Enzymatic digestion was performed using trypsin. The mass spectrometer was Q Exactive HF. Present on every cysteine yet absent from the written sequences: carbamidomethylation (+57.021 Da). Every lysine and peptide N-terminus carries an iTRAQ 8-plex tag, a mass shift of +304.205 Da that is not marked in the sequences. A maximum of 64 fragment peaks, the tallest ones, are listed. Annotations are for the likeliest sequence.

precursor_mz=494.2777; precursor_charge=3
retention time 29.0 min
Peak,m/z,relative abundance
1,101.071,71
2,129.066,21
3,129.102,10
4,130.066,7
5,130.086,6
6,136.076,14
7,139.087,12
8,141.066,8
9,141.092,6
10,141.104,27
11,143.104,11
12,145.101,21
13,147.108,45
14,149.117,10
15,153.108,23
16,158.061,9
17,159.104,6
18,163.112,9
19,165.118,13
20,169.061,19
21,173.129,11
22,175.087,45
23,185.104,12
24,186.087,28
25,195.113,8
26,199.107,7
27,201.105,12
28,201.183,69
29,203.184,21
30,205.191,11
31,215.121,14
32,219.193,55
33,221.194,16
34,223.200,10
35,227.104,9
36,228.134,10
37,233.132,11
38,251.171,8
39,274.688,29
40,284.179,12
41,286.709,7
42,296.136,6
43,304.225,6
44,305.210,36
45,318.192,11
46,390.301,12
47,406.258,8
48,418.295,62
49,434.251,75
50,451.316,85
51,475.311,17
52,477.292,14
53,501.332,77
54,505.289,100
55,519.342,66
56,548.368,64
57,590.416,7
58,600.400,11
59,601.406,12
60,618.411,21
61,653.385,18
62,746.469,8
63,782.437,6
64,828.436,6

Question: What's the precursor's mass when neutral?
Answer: Taking the proton mass 1.00728 off the m/z and then multiplying by 3 gives 1479.811 Da.

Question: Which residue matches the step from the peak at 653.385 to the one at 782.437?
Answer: Gap: 129.052 | Match: glutamate (E) | Residue mass: 129.043

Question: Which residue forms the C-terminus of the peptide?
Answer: K, that is, lysine.

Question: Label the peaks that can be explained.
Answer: 451.316 [y1 +K]; 653.385 [y2 +W[Oxidation]]; 782.437 [y3 +E]; 434.251 [b1 +E]; 505.289 [b2 +A]; 828.436 [b5 +PPE]; 406.258 [a1]; 477.292 [a2]; 305.210 [cleaved tag]

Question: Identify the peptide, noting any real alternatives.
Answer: {"EAPPEW[Oxidation]K": "90%"}

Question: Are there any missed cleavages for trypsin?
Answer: It has none.

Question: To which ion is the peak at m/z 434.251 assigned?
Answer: The peak at m/z 434.251 is b1: the first residue (E), charge 1+.

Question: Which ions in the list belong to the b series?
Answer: b1, b2 and b5.

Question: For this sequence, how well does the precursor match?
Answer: Using the theoretical m/z of 494.2800, one obtains an error of -4.7 ppm.